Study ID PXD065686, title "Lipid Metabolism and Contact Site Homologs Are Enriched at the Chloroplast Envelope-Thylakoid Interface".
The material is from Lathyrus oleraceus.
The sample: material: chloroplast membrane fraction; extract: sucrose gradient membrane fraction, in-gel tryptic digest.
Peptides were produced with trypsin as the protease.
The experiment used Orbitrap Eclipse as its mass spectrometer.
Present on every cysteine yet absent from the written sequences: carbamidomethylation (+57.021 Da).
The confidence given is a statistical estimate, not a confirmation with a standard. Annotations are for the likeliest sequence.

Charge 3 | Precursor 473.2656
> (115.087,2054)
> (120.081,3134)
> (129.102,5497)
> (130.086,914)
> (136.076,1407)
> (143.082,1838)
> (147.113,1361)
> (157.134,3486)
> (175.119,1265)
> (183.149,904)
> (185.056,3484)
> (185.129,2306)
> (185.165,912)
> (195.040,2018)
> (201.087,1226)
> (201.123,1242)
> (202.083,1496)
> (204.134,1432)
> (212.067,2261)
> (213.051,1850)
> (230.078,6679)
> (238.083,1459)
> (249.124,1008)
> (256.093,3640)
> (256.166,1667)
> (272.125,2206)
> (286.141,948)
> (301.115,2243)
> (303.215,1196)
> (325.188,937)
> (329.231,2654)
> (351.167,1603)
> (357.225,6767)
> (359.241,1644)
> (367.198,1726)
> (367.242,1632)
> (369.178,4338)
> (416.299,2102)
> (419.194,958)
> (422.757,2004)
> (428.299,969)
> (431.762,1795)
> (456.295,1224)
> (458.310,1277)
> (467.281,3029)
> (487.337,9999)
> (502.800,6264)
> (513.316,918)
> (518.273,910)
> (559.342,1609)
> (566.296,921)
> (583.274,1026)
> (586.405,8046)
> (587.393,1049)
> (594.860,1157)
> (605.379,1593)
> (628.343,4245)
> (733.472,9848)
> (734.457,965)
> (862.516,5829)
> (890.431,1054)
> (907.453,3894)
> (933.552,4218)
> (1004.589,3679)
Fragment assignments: 147.113 (y1 +K); 303.215 (y2 +R); 416.299 (y3 +I); 487.337 (y4 +A); 586.405 (y5 +V); 733.472 (y6 +F); 367.242 (y6^2+); 862.516 (y7 +E); 431.762 (y7^2+); 933.552 (y8 +A); 467.281 (y8^2+); 1004.589 (y9 +A); 502.800 (y9^2+); 559.342 (y10^2+ +L); 594.860 (y11^2+ +A); 230.078 (b2 +DN); 301.115 (b3 +A); 129.102 (y1-H2O); 130.086 (y1-NH3); 422.757 (y7-H2O^2+); 212.067 (b2-H2O); 213.051 (b2-NH3); 202.083 (a2); 115.087 (int(AA-CO)); 143.082 (int(AA)); 157.134 (int(AL-CO)); 185.129 (int(AL)); 201.087 (int(AE)); 256.166 (int(ALA)); 272.125 (int(AAE)); 419.194 (int(AAEF)); 120.081 (Imm-F)
Putative IDs:
#1 DNALAAEFVAIRK, 0.99
Monoisotopic mass: 1416.7725 Da; Precursor mass error: +1.7 ppm; Share of listed intensity explained: 64%; Backbone bonds with an ion: 11 of 12; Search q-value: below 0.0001; From protein: Uncharacterized protein (KIW84_050406, A0A9D5AC14); Residues: 121-133; Organism: Pisum sativum; Neutral mass: 1416.775 Da
Apparently also in the isolation window: RTVVGDLLKPLNSEYGK, 4+, precursor 473.02. Ions: 204.134 (y2); 357.225 (b3); 367.198 (y3); 456.295 (b4); 513.316 (b5); 583.274 (y5); 628.343 (b6); 907.453 (y8)